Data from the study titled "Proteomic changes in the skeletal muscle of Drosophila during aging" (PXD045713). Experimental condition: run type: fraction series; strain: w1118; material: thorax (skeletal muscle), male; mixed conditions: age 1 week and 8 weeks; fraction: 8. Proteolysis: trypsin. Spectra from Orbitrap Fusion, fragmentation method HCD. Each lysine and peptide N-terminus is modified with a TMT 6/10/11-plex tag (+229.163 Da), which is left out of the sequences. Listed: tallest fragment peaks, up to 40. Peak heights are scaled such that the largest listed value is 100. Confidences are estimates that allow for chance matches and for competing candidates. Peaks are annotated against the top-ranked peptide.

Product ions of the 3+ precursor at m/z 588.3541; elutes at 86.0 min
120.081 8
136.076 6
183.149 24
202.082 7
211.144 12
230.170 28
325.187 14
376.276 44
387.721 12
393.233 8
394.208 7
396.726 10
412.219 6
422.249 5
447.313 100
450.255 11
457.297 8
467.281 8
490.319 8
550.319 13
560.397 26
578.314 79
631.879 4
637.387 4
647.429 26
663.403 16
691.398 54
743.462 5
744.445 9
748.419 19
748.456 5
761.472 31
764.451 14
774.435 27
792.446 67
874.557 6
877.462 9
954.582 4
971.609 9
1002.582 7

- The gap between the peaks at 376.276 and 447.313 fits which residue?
  Spacing 71.037 -> alanine (A), residue mass 71.037.

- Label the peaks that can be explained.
  136.076: immonium Y | 183.149: PL-CO internal | 202.082: NS internal | 211.144: PL internal | 230.170: intact tag | 325.187: PLN internal | 376.276: y(1) | 393.233: b(1) | 412.219: PLNS internal | 447.313: y(2) | 450.255: b(2) | 550.319: a(3) | 560.397: y(3) | 578.314: b(3) | 647.429: y(4) | 663.403: a(4) | 691.398: b(4) | 743.462: y(5)-H2O | 744.445: y(5)-NH3 | 761.472: y(5) | 764.451: a(5) | 774.435: b(5)-H2O | 792.446: b(5) | 874.557: y(6) | 954.582: y(7)-NH3 | 971.609: y(7) | 1002.582: b(7)

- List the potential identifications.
  1. YGQLTPLNSLAK (prob. 0.99)

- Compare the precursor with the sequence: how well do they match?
  Calc. m/z 588.3538, error +0.6 ppm.